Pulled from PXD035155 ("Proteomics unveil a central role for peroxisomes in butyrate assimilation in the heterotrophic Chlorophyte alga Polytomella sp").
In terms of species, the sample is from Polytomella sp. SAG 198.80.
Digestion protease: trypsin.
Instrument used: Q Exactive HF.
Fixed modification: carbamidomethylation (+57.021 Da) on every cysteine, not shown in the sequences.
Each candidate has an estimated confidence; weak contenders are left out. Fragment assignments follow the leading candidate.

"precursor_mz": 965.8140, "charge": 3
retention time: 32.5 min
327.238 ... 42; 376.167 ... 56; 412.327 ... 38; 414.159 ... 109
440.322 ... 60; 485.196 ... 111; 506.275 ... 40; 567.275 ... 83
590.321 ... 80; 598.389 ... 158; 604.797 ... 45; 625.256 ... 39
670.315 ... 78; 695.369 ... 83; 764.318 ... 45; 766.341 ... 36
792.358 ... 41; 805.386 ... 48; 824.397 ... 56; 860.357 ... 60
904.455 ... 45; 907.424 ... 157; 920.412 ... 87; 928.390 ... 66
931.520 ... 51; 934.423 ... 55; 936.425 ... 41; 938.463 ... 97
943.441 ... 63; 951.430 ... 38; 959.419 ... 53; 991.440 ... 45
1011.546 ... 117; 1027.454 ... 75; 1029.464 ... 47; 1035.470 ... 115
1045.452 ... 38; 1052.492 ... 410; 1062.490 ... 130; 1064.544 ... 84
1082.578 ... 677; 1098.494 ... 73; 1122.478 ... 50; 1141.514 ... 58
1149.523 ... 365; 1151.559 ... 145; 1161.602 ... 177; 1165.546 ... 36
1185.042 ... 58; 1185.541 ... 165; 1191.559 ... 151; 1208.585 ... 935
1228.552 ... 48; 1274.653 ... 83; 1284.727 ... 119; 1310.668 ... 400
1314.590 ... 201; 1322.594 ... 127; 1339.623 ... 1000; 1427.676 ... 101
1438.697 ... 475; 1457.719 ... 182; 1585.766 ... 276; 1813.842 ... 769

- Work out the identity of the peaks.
  567.275	y5
695.369	y6
938.463	y8
1052.492	y9
1151.559	y10
1208.585	y11
604.797	y11++
1339.623	y12
670.315	y12++
1438.697	y13
1585.766	y14
1813.842	y16
907.424	y16++
1149.523	y21++
1185.042	y22++
1228.552	y23++
327.238	b3
440.322	b4
598.389	b6
1011.546	b10
506.275	b10++
1082.578	b11
590.321	b12++
1310.668	b13
1457.719	b14
1035.470	y9-NH3
1191.559	y11-NH3
1322.594	y12-NH3
934.423	y17-NH3++
991.440	y18-H2O++
1161.602	b12-H2O
412.327	a4
376.167	internal PMF
414.159	internal PSND
485.196	internal PSNDA

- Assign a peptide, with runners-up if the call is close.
  KVVISAPSNDAPMFVMGVNNEKYDAAK
Confidence: firm
Could also be: none in contention

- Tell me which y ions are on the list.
  y5, y6, y8, y9, y10, y11, y12, y13, y14, y16, y21, y22 and y23.

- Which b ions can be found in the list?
  b3, b4, b6, b10, b11, b12, b13 and b14.

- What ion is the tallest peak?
  At m/z 1339.623: y12, corresponding to the last 12 residues (MGVNNEKYDAAK), charge 1+.